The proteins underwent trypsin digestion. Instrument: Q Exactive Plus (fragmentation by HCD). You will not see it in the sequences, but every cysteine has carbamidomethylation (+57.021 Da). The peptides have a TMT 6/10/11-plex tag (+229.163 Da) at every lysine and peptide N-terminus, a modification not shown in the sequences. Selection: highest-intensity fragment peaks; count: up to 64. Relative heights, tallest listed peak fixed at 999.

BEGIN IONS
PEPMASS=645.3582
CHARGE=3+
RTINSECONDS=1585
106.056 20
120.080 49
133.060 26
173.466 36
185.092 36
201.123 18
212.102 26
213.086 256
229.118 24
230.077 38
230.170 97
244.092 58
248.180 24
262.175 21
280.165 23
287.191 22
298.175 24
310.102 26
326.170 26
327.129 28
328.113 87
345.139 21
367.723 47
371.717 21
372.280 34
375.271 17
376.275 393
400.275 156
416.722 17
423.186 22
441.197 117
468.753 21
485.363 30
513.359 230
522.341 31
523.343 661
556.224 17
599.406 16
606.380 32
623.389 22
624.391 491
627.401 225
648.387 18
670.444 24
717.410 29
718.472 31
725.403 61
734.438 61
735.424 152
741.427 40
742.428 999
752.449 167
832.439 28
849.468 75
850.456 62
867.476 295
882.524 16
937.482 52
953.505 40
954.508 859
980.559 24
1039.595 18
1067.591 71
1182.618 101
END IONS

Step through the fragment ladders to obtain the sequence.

A neutral mass of 1933.053 Da follows from the precursor at m/z 645.3582 with charge 3+.

In the y series, reading runs from the C-terminus and begins at water plus a proton (19.018):
y1 376.275: +357.257 = K(+229.16)
y2 523.343: +147.068 = F
y3 624.391: +101.048 = T
y4 752.449: +128.058 = Q
y5 867.476: +115.027 = D
y6 980.559: +113.083 = L/I
From the final y ion to the whole peptide (MH+): 953.50 = a gap of unknown composition

The b series is read from the N-terminus and starts from a proton (1.007):
b1 287.191: +286.184 = G with the terminal +229.16
b2 400.275: +113.084 = L/I
b3 513.359: +113.084 = L/I
b4 627.401: +114.042 = N
b5 742.428: +115.027 = D
b7 954.508: +212.080 = possibly D + P (order not shown)
b8 1067.591: +113.083 = L/I
b9 1182.618: +115.027 = D

Putting the steps together: GLLND<gap 212.080>LDQTFK. This is not a full sequence. L = Leu or Ile.

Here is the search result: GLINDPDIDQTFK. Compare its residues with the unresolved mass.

212.080 = PD (calculated 212.080)
Peptide mass: 1933.056 Da (calculated).

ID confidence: 99%
Marked peaks: 120.080 is immonium F | 185.092 is DP-CO internal | 201.123 is DI-CO internal | 213.086 is DP internal | 229.118 is DI internal | 230.077 is ND internal | 230.170 is whole tag | 244.092 is DQ internal | 262.175 is y2^2+ | 287.191 is b1 | 326.170 is PDI internal | 327.129 is NDP internal | 328.113 is DPD internal | 345.139 is DQT internal | 367.723 is y4-H2O^2+ | 372.280 is a2 | 376.275 is y1 | 400.275 is b2 | 441.197 is DPDI internal | 485.363 is a3 | 513.359 is b3 | 523.343 is y2 | 599.406 is a4 | 606.380 is y3-H2O | 624.391 is y3 | 627.401 is b4 | 725.403 is b5-NH3 | 734.438 is y4-H2O | 735.424 is y4-NH3 | 742.428 is b5 | 752.449 is y4 | 849.468 is y5-H2O | 850.456 is y5-NH3 | 867.476 is y5 | 937.482 is b7-NH3 | 954.508 is b7 | 980.559 is y6 | 1039.595 is a8 | 1067.591 is b8 | 1182.618 is b9